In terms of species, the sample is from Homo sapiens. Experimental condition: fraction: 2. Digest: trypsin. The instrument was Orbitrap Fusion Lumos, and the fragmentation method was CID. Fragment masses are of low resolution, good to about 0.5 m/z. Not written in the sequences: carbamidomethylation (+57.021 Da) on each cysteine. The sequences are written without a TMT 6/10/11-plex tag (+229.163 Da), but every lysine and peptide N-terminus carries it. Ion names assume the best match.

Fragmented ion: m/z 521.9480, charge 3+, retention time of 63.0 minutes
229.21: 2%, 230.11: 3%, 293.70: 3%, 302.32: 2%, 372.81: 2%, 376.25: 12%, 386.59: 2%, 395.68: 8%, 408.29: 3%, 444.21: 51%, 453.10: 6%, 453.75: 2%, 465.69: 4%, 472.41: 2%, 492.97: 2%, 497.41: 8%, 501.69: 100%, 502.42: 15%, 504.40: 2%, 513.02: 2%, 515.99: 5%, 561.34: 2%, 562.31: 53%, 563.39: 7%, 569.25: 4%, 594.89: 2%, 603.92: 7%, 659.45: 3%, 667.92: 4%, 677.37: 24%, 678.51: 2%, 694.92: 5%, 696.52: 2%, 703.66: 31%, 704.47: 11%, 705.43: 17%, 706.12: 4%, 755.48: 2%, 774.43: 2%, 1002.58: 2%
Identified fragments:
501.69,b6(2+)
562.31,y2
444.21,b5(2+)
677.37,y3
376.25,y1
563.39,y2 M+1
515.99,parent-H2O(3+)
569.25,b3-NH3
293.70,b3(2+)
659.45,y3-H2O
678.51,y3 M+1
1002.58,b6
594.89,b7(2+)
Top candidate: AREWDDWK
Reliability: almost certain, 99%
PTMs: only the fixed ones; Molecular formula: C66[13C]8H108N16[15N]2O19; Error: -1.6 ppm; Explained intensity: 64%; Cleavages seen: 4 of 7; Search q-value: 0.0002; Neutral mass: 1562.822 Da; Stretches of unproven order: A1-E3, W4-D5